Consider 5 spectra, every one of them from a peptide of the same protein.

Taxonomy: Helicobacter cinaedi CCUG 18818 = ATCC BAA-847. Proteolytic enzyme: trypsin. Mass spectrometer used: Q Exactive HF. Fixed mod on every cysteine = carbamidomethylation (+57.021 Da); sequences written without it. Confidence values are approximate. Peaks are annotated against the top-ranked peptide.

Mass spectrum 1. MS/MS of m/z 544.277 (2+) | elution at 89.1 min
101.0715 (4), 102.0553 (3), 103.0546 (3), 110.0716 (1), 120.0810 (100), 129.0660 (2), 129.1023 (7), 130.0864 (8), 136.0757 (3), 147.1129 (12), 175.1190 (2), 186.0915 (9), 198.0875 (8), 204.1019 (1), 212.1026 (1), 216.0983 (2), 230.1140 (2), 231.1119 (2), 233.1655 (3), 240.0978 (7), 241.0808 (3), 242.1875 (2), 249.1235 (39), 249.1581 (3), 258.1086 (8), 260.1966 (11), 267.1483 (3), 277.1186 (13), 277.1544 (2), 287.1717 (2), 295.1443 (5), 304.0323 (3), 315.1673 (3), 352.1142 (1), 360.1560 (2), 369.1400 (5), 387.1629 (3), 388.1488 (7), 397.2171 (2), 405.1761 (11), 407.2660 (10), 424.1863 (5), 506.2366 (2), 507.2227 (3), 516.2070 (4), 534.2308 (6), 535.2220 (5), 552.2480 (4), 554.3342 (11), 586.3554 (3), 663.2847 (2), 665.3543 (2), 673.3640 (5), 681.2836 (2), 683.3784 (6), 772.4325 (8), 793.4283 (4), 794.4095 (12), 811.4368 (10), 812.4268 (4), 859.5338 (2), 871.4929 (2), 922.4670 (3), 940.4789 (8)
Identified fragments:
101.0715  Imm-Q
102.0553  Imm-E
120.0810  Imm-F
129.1023  y1-H2O
130.0864  y1-NH3
147.1129  y1
230.1140  int. EQ-CO
240.0978  int. EQ-H2O
242.1875  y2-H2O
249.1235  a2
258.1086  int. EQ
260.1966  y2
267.1483  int. FF-CO
277.1186  b2
295.1443  int. FF
387.1629  b3-H2O
388.1488  b3-NH3
397.2171  y6-H2O^2+
405.1761  b3
407.2660  y3
424.1863  int. EFF
516.2070  b4-H2O
552.2480  int. QEFF
554.3342  y4
663.2847  b5-H2O
681.2836  b5
683.3784  y5
793.4283  y6-H2O
794.4095  y6-NH3
811.4368  y6
922.4670  y7-H2O
940.4789  y7
Best match: FEQEFFIK
Probability correct: 99%

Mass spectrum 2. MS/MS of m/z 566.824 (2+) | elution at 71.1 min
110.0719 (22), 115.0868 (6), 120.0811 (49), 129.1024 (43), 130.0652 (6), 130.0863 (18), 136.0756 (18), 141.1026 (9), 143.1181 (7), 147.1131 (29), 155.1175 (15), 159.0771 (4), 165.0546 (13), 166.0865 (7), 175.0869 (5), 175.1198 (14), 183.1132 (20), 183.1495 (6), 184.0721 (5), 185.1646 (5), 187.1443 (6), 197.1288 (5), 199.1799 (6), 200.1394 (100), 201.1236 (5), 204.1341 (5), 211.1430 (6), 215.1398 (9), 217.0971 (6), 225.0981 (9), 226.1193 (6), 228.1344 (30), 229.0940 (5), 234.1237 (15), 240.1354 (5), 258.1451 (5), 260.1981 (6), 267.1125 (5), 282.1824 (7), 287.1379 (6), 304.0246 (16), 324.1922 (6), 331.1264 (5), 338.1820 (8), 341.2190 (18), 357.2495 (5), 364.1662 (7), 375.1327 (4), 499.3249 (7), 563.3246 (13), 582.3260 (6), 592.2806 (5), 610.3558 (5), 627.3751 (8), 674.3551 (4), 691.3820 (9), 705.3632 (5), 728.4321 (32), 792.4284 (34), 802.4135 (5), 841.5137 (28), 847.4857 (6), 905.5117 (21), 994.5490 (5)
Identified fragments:
129.1024  y1-H2O
130.0863  y1-NH3
147.1131  y1
200.1394  a2
228.1344  b2
260.1981  y2
287.1379  int. TQG
324.1922  b3-NH3
341.2190  b3
499.3249  y5-CH4SO
563.3246  y5
674.3551  y6-NH3
691.3820  y6
728.4321  y7-CH4SO
792.4284  y7
841.5137  y8-CH4SO
905.5117  y8
Best match: NLLTQGM[+15.9949]VLK
Probability correct: 99%

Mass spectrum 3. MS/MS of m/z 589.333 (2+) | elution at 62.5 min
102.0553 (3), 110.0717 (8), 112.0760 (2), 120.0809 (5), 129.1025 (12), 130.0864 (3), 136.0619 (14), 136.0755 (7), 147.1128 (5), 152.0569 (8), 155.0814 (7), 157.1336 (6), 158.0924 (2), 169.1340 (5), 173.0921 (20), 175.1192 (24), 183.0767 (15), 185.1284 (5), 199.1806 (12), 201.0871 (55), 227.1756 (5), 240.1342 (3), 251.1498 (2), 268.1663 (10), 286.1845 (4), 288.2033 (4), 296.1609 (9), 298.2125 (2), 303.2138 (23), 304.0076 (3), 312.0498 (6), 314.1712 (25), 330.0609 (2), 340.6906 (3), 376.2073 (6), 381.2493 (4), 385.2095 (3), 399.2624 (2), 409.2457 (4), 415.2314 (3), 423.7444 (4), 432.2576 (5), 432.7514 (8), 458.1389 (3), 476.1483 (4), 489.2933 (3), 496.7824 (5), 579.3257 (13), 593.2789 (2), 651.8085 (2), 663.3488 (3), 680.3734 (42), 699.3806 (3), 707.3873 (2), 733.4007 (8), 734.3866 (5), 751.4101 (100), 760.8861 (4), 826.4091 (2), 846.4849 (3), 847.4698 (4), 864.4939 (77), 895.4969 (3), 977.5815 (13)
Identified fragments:
102.0553  a1
120.0809  Imm-F
157.1336  int. AI-CO
158.0924  y1-NH3
173.0921  a2
175.1192  y1
183.0767  b2-H2O
185.1284  int. AI
199.1806  int. II-CO
201.0871  b2
227.1756  int. II
286.1845  y2-NH3
296.1609  b3-H2O
298.2125  int. AII
303.2138  y2
314.1712  b3
340.6906  y5^2+
376.2073  y6^2+
399.2624  int. IIAT
409.2457  b4-H2O
415.2314  y3-NH3
423.7444  y7-H2O^2+
432.2576  y3
432.7514  y7^2+
489.2933  y8^2+
579.3257  y4
663.3488  y5-NH3
680.3734  y5
733.4007  y6-H2O
734.3866  y6-NH3
751.4101  y6
846.4849  y7-H2O
847.4698  y7-NH3
864.4939  y7
977.5815  y8
Best match: EAIIATFEKR
Probability correct: 99%

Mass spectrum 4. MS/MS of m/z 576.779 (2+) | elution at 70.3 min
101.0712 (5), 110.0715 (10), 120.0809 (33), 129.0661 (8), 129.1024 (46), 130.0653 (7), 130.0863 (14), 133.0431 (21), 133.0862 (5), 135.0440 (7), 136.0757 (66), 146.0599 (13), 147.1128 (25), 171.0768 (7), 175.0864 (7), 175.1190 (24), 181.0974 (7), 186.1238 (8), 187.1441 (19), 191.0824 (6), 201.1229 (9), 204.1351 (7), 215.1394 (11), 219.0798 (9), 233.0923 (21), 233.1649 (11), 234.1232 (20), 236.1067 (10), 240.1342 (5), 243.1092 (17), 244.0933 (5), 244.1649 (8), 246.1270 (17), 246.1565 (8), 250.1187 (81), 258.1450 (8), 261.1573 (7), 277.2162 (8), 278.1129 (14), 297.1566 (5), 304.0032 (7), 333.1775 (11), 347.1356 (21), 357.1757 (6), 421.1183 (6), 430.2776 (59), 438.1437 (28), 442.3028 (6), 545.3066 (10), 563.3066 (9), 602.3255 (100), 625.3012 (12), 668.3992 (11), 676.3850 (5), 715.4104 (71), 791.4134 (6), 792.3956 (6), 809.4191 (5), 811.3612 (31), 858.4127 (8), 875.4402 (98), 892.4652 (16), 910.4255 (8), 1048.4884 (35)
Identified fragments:
133.0431  Imm-C(cam)
136.0757  Imm-Y
175.1190  y1
244.0933  int. GDA
246.1565  y2
250.1187  a2
278.1129  b2
357.1757  int. IGDA
421.1183  b3-NH3
430.2776  y4
438.1437  b3
545.3066  y5
602.3255  y6
715.4104  y7
858.4127  y8-NH3
875.4402  y8
Best match: NYCIGDALAR
Probability correct: 99%

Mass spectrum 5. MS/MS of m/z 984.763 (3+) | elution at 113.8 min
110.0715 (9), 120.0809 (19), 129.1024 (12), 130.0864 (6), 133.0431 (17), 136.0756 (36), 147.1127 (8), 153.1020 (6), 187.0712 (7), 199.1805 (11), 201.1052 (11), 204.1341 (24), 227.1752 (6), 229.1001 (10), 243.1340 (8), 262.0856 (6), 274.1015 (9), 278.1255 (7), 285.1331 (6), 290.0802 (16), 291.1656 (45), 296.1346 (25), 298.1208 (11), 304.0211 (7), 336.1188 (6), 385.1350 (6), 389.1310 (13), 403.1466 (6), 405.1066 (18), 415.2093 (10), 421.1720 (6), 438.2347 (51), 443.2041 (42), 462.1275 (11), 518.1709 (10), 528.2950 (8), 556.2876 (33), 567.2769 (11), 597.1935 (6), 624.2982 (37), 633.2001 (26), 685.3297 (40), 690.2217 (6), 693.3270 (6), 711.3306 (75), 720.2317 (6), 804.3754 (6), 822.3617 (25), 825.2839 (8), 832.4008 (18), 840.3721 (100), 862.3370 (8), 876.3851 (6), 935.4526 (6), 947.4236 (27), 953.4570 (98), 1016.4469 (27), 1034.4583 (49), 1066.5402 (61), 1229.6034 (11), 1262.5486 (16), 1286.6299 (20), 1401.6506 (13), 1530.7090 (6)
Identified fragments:
110.0715  Imm-H
120.0809  Imm-F
129.1024  y1-H2O
130.0864  y1-NH3
133.0431  Imm-C(cam)
136.0756  Imm-Y
147.1127  y1
187.0712  int. GE
199.1805  int. LI-CO
201.1052  int. PM-CO
204.1341  y2
227.1752  int. LI
229.1001  int. PM
243.1340  int. IE
262.0856  int. CE-CO
274.1015  int. ESG
278.1255  b3-H2O
285.1331  int. HF
290.0802  int. CE
291.1656  y3
296.1346  b3
336.1188  int. DGY
389.1310  int. PMC
403.1466  int. ESGE
405.1066  int. CED
415.2093  a4
421.1720  int. SGEF
438.2347  y4
443.2041  b4
462.1275  int. CEDG
518.1709  int. PMCE
528.2950  a5
556.2876  b5
567.2769  y5
624.2982  y6
633.2001  int. PMCED
685.3297  b6
690.2217  int. PMCEDG
711.3306  y7
822.3617  y8-H2O
832.4008  b7
840.3721  y8
862.3370  b15^2+
935.4526  y9-H2O
947.4236  b8
953.4570  y9
1016.4469  b9-H2O
1034.4583  b9
1066.5402  y10
1229.6034  y11
1262.5486  b11
1286.6299  y12
1401.6506  y13
Best match: ASHFIEFDSPMCEDGYLIESGEFSGK
Probability correct: 99%

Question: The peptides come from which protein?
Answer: Leucine--tRNA ligase (leuS, A0AAI8MN13).

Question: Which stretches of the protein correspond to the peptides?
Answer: NYCIGDALAR (58-67), FEQEFFIK (138-145), ASHFIEFDSPMCEDGYLIESGEFSGK (378-403), EAIIATFEKR (410-419), NLLTQGMVLK (579-588).

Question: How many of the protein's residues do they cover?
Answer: 64 of 826 residues; coverage 8%.